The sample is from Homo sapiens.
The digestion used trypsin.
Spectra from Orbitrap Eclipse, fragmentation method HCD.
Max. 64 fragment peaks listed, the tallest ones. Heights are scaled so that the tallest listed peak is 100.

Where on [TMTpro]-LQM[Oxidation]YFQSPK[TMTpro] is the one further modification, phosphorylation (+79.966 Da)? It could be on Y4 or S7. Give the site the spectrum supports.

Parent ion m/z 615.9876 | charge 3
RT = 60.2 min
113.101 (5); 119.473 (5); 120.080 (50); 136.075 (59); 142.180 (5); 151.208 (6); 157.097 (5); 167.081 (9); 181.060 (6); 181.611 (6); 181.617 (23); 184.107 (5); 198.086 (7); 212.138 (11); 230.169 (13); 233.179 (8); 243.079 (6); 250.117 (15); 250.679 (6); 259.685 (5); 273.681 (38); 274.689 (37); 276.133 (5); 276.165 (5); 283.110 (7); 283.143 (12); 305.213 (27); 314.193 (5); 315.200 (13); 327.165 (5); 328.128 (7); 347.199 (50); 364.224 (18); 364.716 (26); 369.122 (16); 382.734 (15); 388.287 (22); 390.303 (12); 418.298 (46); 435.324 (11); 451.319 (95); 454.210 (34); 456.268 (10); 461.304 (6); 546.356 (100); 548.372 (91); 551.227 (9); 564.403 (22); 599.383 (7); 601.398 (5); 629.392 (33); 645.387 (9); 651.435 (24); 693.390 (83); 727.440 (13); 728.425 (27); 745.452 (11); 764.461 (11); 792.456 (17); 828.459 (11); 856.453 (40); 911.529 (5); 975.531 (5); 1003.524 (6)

Evidence: b4 at 856.453 and b5 at 1003.524. Fits S7. Does not fit Y4. The peptide is [TMTpro]-LQM[Oxidation]YFQS[Phospho]PK[TMTpro]; the site is S7.

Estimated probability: 0.99
Peak labels: 120.08 is immonium F | 136.08 is immonium Y | 274.69 is y2++ | 276.13 is int(FQ) | 305.21 is cleaved tag | 390.30 is a1 | 418.30 is b1 | 451.32 is y1 | 546.36 is b2 | 548.37 is y2 | 629.39 is b3-CH4SO | 693.39 is b3 | 745.45 is y4-H3PO4 | 792.46 is b4-CH4SO | 828.46 is a4 | 856.45 is b4 | 975.53 is a5 | 1003.52 is b5